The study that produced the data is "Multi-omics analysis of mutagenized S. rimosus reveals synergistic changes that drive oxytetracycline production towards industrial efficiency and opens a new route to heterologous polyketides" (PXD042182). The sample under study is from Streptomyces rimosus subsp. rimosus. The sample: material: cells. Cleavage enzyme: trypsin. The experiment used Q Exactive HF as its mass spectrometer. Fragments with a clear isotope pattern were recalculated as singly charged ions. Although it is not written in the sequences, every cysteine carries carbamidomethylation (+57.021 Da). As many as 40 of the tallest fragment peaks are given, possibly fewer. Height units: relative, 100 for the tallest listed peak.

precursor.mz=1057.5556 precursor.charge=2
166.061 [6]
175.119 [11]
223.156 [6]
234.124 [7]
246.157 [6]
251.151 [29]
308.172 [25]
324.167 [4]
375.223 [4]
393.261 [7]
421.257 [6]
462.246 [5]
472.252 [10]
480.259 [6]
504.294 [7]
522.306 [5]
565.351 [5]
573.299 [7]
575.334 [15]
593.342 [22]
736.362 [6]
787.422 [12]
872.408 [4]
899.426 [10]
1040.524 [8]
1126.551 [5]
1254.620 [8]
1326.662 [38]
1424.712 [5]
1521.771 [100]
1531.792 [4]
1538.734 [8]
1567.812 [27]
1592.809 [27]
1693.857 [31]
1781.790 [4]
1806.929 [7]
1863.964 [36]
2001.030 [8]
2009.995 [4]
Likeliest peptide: LHGLTAPVAQQVYYTPEAR
How sure: almost certain, 99%
Modified residues: none
Chemical formula: C96H148N26O28
Monoisotopic mass: 2113.0956 Da
Matched intensity: 74%
Backbone bonds with an ion: 15 of 18
From protein: General stress protein 69 (yhdN4, A0ABY3YYI5)
Order not fixed by the main ion series: V8-A9, Q11-V12, P16-E17
Identified fragments: 175.119 -> y1 | 223.156 -> a2 | 246.157 -> y2 | 251.151 -> b2 | 308.172 -> b3 | 393.261 -> a4 | 421.257 -> b4 | 472.252 -> y4 | 504.294 -> b5-H2O | 522.306 -> b5 | 565.351 -> a6 | 573.299 -> y5 | 575.334 -> b6-H2O | 593.342 -> b6 | 736.362 -> y6 | 899.426 -> y7 | 1126.551 -> y9 | 1254.620 -> y10 | 1424.712 -> y12 | 1521.771 -> y13 | 1592.809 -> y14 | 1693.857 -> y15 | 1806.929 -> y16 | 1863.964 -> y17 | 2001.030 -> y18